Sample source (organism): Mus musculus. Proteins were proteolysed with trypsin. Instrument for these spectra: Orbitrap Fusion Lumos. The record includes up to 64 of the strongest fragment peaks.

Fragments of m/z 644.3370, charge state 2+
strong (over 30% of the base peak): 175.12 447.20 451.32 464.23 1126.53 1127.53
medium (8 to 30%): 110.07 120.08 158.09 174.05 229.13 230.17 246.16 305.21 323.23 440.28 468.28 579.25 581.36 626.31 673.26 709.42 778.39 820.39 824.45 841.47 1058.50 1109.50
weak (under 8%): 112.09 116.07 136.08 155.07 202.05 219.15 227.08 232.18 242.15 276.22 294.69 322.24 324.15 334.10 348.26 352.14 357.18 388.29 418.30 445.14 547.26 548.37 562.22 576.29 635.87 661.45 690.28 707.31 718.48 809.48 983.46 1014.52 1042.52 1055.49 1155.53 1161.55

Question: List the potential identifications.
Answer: [+304.2071]-YLQDW[+31.9898]AR (confidence 90%)

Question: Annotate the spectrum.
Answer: R-NH3 immonium at 112.09; Y immonium at 136.08; y1-NH3 at 158.09; y1 at 175.12; y2-NH3 at 229.13; LQ internal at 242.15; y2 at 246.16; tag ion at 305.21; DW[+31.9898] internal at 334.10; LQD internal at 357.18; a1 at 440.28; y3-NH3 at 447.20; y3 at 464.23; b1 at 468.28; y4-NH3 at 562.22; y4 at 579.25; b2 at 581.36; y5-NH3 at 690.28; y5 at 707.31; b3 at 709.42; y6 at 820.39; b4 at 824.45; a5 at 1014.52; b5 at 1042.52